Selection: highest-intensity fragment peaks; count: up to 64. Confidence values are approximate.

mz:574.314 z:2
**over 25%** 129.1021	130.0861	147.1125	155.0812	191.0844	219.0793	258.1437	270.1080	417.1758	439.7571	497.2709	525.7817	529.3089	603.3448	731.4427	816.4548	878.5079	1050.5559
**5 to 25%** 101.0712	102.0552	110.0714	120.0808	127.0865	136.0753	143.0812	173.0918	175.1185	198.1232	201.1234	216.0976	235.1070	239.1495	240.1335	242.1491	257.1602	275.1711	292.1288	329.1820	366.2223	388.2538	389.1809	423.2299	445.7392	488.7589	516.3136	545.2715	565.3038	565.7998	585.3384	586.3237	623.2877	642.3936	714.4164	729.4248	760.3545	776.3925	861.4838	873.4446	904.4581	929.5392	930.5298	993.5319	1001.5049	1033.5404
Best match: PGN(+0.98)FKSQLQK, probability 0.90
Modifications: deamidation on N3
Formula: C51H82N14O16
Monoisotopic mass: 1146.6033 Da
Matched intensity: 73%
Protein: Fibrinogen alpha chain (FGA, P02671)
Fragment matches: 101.07 imm(Q), 120.08 imm(F), 127.09 a2, 129.10 y1-H2O, 130.09 y1-NH3, 147.11 y1, 155.08 b2, 216.10 internal SQ, 242.15 internal QL, 257.16 y2-H2O, 258.14 y2-NH3, 270.11 b3, 275.17 y2, 329.18 internal SQL, 366.22 y6^2, 388.25 y3, 389.18 a4, 417.18 b4, 439.76 y7^2, 488.76 y8-NH3^2, 497.27 y8^2, 516.31 y4, 525.78 y9^2, 545.27 b5, 565.30 precursor-H2O^2, 565.80 precursor-NH3^2, 585.34 y5-H2O, 586.32 y5-NH3, 603.34 y5, 714.42 y6-NH3, 731.44 y6, 760.35 b7, 861.48 y7-NH3, 873.44 b8, 878.51 y7, 993.53 y8, 1001.50 b9, 1050.56 y9

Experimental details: Sample origin: Homo sapiens. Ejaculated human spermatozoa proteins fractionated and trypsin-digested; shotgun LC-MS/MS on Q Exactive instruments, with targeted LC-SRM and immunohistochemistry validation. Fragmentation method: HCD.